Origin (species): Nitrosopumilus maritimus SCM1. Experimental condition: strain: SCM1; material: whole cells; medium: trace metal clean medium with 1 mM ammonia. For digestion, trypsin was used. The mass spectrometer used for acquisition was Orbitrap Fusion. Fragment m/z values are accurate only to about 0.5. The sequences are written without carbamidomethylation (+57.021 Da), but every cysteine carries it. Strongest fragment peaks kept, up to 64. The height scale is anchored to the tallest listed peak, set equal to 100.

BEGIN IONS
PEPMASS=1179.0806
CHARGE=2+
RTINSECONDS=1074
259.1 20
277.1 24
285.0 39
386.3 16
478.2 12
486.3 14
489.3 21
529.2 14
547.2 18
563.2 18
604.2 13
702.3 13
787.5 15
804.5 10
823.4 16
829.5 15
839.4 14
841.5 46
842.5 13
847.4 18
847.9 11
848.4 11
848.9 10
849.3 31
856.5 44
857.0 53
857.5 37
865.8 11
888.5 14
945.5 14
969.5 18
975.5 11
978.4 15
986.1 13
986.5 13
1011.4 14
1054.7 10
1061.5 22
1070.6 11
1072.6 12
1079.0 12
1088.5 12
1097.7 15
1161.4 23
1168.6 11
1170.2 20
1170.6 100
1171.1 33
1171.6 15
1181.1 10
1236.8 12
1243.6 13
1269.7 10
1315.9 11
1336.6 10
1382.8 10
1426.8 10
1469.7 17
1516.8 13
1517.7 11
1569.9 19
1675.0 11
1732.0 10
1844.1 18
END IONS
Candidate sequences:
* FHTQTSGESLTAQQPDNNIIR | firm, 99%
Share of listed intensity explained: 32% | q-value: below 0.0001 | Source protein: Methylmalonyl-CoA mutase, large subunit (Nmar_0954, A9A2D9) | Protein positions: 302-322 | Observed mass: 2356.147 Da
Peaks accounted for: 285.0 -> b2, 386.3 -> b3, 486.3 -> a4, 702.3 -> b6, 823.4 -> y7-18, 841.5 -> y7, 842.5 -> y7+i, 888.5 -> b8, 969.5 -> y8, 975.5 -> b9, 986.5 -> y18^2, 1070.6 -> b10-18, 1088.5 -> b10, 1097.7 -> y9, 1168.6 -> y10, 1170.2 -> prec-18^2, 1243.6 -> b12-17, 1269.7 -> y11, 1382.8 -> y12, 1469.7 -> y13, 1516.8 -> b14, 1517.7 -> b14+i, 1844.1 -> y17